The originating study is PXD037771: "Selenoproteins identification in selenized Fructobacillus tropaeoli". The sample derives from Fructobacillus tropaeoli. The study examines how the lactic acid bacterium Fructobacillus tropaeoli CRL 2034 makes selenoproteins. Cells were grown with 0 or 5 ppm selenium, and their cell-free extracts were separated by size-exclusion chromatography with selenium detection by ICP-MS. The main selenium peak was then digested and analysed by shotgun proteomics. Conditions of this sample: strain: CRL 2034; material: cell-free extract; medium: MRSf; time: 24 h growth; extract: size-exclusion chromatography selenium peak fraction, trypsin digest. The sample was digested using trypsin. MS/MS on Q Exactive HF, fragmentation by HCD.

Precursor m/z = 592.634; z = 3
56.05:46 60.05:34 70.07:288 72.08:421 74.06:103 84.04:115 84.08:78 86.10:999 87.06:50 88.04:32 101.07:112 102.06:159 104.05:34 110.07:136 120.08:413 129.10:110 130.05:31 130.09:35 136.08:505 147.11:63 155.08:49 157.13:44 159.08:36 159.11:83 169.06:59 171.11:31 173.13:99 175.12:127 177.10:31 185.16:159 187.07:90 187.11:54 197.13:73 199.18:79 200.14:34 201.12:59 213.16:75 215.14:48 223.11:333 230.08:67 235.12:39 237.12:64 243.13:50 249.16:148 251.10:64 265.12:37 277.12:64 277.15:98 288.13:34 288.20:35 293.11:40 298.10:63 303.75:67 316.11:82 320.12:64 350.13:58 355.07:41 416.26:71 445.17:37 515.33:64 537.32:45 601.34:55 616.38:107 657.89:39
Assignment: SYSVSSDGLTYTVQLR
Match confidence: 0.90
Competing matches: none found
Share of listed intensity explained: 54%
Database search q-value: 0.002
Measured neutral mass: 1774.880 Da
Matched peaks:
56.05 46 unassigned
60.05 34 a1
70.07 288 unassigned
72.08 421 immonium V
74.06 103 immonium T
84.04 115 immonium Q-NH3
84.08 78 unassigned
86.10 999 immonium L/I
87.06 50 unassigned
88.04 32 immonium D
101.07 112 immonium Q
102.06 159 unassigned
104.05 34 unassigned
110.07 136 unassigned
120.08 413 unassigned
129.10 110 unassigned
130.05 31 unassigned
130.09 35 unassigned
136.08 505 immonium Y
147.11 63 unassigned
155.08 49 unassigned
157.13 44 unassigned
159.08 36 unassigned
159.11 83 internal SV-CO
169.06 59 unassigned
171.11 31 internal GL
173.13 99 internal TV-CO
175.12 127 y1
177.10 31 unassigned
185.16 159 unassigned
187.07 90 unassigned
187.11 54 internal SV
197.13 73 internal LT-H2O
199.18 79 unassigned
200.14 34 unassigned
201.12 59 internal TV
213.16 75 unassigned
215.14 48 internal LT
223.11 333 a2
230.08 67 unassigned
235.12 39 unassigned
237.12 64 internal TY-CO
243.13 50 unassigned
249.16 148 unassigned
251.10 64 b2
265.12 37 internal TY
277.12 64 unassigned
277.15 98 unassigned
288.13 34 unassigned
288.20 35 y2
293.11 40 unassigned
298.10 63 unassigned
303.75 67 unassigned
316.11 82 unassigned
320.12 64 b3-H2O
350.13 58 unassigned
355.07 41 unassigned
416.26 71 y3
445.17 37 unassigned
515.33 64 y4
537.32 45 unassigned
601.34 55 unassigned
616.38 107 y5
657.89 39 unassigned